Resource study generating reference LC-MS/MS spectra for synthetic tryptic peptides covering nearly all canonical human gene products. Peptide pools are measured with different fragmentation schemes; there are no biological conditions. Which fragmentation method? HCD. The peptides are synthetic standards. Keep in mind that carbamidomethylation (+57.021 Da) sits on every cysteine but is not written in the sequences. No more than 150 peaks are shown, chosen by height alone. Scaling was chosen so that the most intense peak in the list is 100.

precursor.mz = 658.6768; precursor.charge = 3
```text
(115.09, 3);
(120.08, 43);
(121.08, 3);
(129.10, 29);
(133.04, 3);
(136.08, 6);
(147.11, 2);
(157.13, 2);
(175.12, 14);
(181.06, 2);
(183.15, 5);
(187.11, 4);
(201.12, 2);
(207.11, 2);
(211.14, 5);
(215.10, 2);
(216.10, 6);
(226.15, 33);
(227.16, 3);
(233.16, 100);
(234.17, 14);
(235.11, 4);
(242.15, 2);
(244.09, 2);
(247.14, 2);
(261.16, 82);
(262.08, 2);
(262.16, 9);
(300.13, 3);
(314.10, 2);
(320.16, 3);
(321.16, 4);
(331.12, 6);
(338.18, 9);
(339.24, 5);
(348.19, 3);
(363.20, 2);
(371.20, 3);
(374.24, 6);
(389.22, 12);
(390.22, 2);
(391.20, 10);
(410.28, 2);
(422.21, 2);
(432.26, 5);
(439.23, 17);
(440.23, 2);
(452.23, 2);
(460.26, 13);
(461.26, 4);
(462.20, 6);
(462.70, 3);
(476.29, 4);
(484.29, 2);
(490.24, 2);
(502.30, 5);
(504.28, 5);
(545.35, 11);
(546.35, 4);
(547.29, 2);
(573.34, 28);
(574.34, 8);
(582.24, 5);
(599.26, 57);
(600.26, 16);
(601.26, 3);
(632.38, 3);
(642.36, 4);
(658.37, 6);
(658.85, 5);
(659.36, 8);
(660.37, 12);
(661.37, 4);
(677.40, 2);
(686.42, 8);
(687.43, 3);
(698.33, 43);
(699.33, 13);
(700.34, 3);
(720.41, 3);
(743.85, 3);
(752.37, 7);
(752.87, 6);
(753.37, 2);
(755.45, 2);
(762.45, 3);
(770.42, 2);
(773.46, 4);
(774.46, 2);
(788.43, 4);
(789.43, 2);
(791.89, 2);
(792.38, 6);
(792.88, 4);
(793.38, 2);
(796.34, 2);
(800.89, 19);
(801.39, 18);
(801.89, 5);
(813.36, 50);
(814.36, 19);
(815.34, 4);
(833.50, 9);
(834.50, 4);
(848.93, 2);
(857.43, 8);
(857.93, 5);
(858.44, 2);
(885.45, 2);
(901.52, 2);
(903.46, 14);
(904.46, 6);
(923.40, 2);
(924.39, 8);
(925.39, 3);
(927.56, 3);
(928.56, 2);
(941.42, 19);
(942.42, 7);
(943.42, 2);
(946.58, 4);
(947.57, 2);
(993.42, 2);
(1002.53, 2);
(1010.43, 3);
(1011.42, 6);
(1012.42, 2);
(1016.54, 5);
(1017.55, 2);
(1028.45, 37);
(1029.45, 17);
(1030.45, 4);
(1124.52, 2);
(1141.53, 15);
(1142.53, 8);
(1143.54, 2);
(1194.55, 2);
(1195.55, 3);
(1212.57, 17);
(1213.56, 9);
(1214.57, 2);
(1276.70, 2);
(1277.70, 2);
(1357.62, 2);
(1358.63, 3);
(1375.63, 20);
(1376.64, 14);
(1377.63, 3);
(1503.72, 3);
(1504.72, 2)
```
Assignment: LFLPKYALSQDVCTYR
Certainty: secure
Also possible: none
Elemental formula: C91H140N22O25S; Calculated mass: 1973.0081 Da; Error: +0.3 ppm; Residues the ladder does not order: L1-F2
Peaks accounted for: imm(F) 120.08; imm(F) isotope 121.08; imm(C(cam)) 133.04; imm(Y) 136.08; y1+ 175.12; LP-CO internal 183.15; DV-CO internal 187.11; LS internal 201.12; YA-CO internal 207.11; LP internal 211.14; DV internal 215.10; SQ internal 216.10; PK internal 226.15; PK internal isotope 227.16; a2+ 233.16; a2+ isotope 234.17; YA internal 235.11; QD internal 244.09; b2+ 261.16; CT internal 262.08; b2+ isotope 262.16; y4++ 300.13; y2-NH3+ 321.16; SQD internal 331.12; y2+ 338.18; LPK internal 339.24; YAL internal 348.19; KYA internal 363.20; b3+ 374.24; PKY internal 389.22; PKY internal isotope 390.22; y3-NH3+ 422.21; y3+ 439.23; y3+ isotope 440.23; PKYA internal 460.26; PKYA internal isotope 461.26; y7-H2O++ 462.20; y7-H2O++ isotope 462.70; KYAL internal 476.29; LPKY internal 502.30; PKYAL internal 573.34; PKYAL internal isotope 574.34; y4-NH3+ 582.24; y4+ 599.26; y4+ isotope 600.26; y4+ 2nd isotope 601.26; PKYALS internal 660.37; y5+ 698.33; y5+ isotope 699.33; y5+ 2nd isotope 700.34; y12-NH3++ 743.85; y12++ 752.37; y12++ isotope 752.87; y12++ 2nd isotope 753.37; b6+ 762.45; y13-H2O++ 791.89; y13-NH3++ 792.38; y13-NH3++ isotope 792.88; y13-NH3++ 2nd isotope 793.38; y13++ 800.89; y13++ isotope 801.39; y13++ 2nd isotope 801.89; y6+ 813.36; y6+ isotope 814.36; b7+ 833.50; b7+ isotope 834.50; y14-NH3++ 848.93; y14++ 857.43; y14++ isotope 857.93; y14++ 2nd isotope 858.44; y7-H2O+ 923.40; y7-NH3+ 924.39; y7-NH3+ isotope 925.39; y7+ 941.42; y7+ isotope 942.42; y7+ 2nd isotope 943.42; b8+ 946.58; y8-H2O+ 1010.43; y8-NH3+ 1011.42; y8-NH3+ isotope 1012.42; y8+ 1028.45; y8+ isotope 1029.45; y8+ 2nd isotope 1030.45; y9+ 1141.53; y9+ isotope 1142.53; y9+ 2nd isotope 1143.54; y10-H2O+ 1194.55; y10-NH3+ 1195.55; y10+ 1212.57; y10+ isotope 1213.56; y10+ 2nd isotope 1214.57; b11+ 1276.70; b11+ isotope 1277.70; y11-H2O+ 1357.62; y11-H2O+ isotope 1358.63; y11+ 1375.63; y11+ isotope 1376.64; y11+ 2nd isotope 1377.63; y12+ 1503.72; y12+ isotope 1504.72